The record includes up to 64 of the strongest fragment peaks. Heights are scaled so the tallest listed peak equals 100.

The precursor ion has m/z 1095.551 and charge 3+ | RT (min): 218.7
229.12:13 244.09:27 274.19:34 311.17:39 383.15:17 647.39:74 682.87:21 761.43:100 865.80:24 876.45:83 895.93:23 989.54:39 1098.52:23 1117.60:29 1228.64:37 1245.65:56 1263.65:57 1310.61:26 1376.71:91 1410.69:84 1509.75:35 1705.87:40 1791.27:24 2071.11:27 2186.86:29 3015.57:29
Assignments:
274.19  y2
647.39  y5
761.43  y6
876.45  y7
989.54  y8
1117.60  y9
1245.65  y10
1376.71  y11
244.09  b2
1310.61  b12
1228.64  y10-NH3
895.93  b17-H2O²⁺
229.12  int. LD
Proposed peptide: NEANDPALKDELLAEANVMQQLDNPYIVR picked at isotope +1 [fairly high]
Monoisotopic mass: 3282.6191 Da
Share of listed intensity explained: 59%
Bonds covered: 10 of 28
Protein: Tyrosine-protein kinase SYK (SYK, P43405)
Protein positions: 406-434
Neutral mass: 3283.631 Da (M+1 peak)
Residues the ladder does not order: N1-E2, A3-L12, L13-V18, P25-I27, V28-R29

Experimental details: The origin of the sample is Homo sapiens. Sample conditions: material: colon mucosa biopsy; clinical group: rheumatoid arthritis, gastrointestinal healthy; method: label-free LC-MS/MS, Q Exactive Plus, positive DDA. The proteins underwent trypsin digestion. The technique used to fragment the peptides was HCD.